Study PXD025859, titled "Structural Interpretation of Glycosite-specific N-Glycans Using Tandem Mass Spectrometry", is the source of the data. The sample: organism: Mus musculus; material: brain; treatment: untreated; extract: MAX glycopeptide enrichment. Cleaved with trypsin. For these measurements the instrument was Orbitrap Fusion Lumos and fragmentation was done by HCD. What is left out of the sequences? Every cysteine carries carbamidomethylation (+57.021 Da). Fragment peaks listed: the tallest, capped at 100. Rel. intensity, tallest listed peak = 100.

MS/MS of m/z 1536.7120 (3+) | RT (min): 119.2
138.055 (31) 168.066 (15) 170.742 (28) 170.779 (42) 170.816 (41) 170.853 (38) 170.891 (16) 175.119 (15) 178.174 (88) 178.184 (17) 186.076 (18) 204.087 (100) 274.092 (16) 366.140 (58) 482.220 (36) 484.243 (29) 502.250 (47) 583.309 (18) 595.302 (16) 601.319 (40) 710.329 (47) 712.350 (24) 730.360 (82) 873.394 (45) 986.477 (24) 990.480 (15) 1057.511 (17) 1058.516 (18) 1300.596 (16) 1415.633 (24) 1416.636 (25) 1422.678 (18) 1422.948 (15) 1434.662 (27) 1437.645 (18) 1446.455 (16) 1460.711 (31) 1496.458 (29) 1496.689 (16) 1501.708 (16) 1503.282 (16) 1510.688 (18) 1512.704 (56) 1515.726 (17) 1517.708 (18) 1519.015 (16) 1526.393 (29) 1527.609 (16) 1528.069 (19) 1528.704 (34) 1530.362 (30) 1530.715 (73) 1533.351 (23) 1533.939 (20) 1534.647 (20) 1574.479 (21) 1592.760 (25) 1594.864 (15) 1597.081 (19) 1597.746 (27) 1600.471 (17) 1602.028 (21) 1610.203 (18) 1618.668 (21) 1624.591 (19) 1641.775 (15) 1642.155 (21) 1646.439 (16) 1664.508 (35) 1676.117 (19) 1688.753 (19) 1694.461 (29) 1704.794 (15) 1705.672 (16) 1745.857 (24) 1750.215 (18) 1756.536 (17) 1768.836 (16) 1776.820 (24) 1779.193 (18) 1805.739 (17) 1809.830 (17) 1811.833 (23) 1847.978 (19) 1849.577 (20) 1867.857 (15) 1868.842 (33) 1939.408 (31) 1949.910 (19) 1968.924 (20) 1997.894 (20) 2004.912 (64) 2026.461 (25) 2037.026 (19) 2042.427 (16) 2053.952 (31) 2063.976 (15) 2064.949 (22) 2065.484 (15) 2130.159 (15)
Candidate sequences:
- VSDTVVEPYNATLSIHQLVEN[Deamidated]TDETYCIDNEALYDICFR: about even, 45%
- VSDTVVEPYNATLSIHQ[Deamidated]LVENTDETYCIDNEALYDICFR: less likely, 25%
- VSDTVVEPYN[Deamidated]ATLSIHQLVENTDETYCIDNEALYDICFR: less likely, 10%
Too few site-determining ions to place the modification firmly.
Neutral mass: 4607.114 Da
Annotated peaks for the leading candidate: 175.119 y1, 482.220 y3, 484.243 b5-H2O, 502.250 b5, 583.309 b6-H2O, 595.302 y4, 601.319 b6, 710.329 y5, 712.350 b7-H2O, 730.360 b7, 873.394 y6, 986.477 y7, 990.480 b9, 1057.511 y8, 1058.516 y8 isotope, 1300.596 y10, 1415.633 y11, 1416.636 y11 isotope, 1460.711 b26++, 1510.688 y12-H2O, 1528.704 y12, 1530.715 precursor-H2O+++, 1610.203 y26++, 1688.753 y13, 1809.830 y30++, 1811.833 b32++, 1949.910 b34++, 2053.952 y34++, 2063.976 b36++